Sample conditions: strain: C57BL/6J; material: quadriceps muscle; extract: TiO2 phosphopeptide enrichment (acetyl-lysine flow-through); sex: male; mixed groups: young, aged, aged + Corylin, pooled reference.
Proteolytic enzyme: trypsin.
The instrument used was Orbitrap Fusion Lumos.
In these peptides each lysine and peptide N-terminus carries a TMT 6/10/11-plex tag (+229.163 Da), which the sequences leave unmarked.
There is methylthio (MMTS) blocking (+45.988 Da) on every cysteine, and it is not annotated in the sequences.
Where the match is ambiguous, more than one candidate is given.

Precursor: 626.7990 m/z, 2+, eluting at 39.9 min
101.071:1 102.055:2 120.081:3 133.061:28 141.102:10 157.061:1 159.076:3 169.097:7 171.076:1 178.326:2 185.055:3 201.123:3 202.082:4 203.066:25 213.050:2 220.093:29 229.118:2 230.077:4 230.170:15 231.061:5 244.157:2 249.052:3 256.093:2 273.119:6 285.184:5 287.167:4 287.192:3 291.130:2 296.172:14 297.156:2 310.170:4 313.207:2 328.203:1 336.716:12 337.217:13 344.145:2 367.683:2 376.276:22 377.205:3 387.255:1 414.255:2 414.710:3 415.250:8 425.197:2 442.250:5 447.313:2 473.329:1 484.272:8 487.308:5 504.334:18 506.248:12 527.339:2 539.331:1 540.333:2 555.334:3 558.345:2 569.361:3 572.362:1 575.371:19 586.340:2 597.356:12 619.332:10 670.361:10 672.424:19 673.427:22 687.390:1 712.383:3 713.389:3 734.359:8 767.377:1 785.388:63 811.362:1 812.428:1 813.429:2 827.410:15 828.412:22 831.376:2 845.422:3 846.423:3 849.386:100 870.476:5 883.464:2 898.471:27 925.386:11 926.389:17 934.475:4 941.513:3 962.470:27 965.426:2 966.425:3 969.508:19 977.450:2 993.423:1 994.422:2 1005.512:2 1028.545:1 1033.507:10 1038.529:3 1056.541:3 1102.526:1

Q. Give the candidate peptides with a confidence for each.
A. M[Oxidation]EIDDLASN, very high

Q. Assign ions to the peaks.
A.
y(1)	133.061
y(2)	220.093
y(3)	291.130
b(1)	377.205
b(2)	506.248
b(3)	619.332
b(4)	734.359
b(5)	849.386
b(6)	962.470
b(7)	1033.507
y(2)-H2O	202.082
y(2)-NH3	203.066
y(3)-H2O	273.119
b(2)-CH4SO	442.250
b(3)-CH4SO	555.334
b(4)-CH4SO	670.361
b(5)-CH4SO	785.388
b(5)-H2O	831.376
b(6)-CH4SO	898.471
b(7)-CH4SO	969.508
b(8)-CH4SO	1056.541
b(8)-H2O	1102.526
a(6)	934.475
a(7)	1005.512
internal-IDD	344.145
imm. E	102.055
cleaved tag	230.170